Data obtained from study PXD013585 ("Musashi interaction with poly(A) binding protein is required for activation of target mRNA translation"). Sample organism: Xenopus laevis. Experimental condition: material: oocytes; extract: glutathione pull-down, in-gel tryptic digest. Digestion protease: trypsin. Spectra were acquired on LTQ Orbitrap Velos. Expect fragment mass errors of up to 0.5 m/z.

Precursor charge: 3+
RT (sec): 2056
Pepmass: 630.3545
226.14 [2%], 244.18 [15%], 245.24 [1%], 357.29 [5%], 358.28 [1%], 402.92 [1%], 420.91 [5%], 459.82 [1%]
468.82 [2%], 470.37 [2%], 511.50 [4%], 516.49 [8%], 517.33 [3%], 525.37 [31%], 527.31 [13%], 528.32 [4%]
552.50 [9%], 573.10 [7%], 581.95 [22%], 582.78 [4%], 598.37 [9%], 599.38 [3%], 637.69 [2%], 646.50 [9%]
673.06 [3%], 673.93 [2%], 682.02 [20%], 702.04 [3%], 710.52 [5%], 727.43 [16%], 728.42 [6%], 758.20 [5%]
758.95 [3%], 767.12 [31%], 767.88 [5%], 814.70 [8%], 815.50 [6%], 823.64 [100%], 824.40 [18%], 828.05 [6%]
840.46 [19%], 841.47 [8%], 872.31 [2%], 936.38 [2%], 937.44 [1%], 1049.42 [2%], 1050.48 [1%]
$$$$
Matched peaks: 244.18 is y(2) +PK; 357.29 is y(3) +I; 470.37 is y(4) +L; 527.31 is y(5) +G; 598.37 is y(6) +A; 727.43 is y(7) +E; 840.46 is y(8) +I; 420.91 is y(8)^2+; 936.38 is b(8); 1049.42 is b(9) +I; 525.37 is b(9)^2+; 581.95 is b(10)^2+ +I; 646.50 is b(11)^2+ +E; 682.02 is b(12)^2+ +A; 767.12 is b(14)^2+ +GL; 823.64 is b(15)^2+ +I; 358.28 is y(3) 13C; 528.32 is y(5) 13C; 599.38 is y(6) 13C; 728.42 is y(7) 13C; 841.47 is y(8) 13C; 937.44 is b(8) 13C; 1050.48 is b(9) 13C
Likeliest peptide: ERNPPLNDIIEAGLIPK, probability 0.99
Modifications: none; Elemental formula: C84H141N23O26; Theoretical neutral mass: 1888.0418 Da; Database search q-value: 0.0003; Stretches of unproven order: E1-D8, P16-K17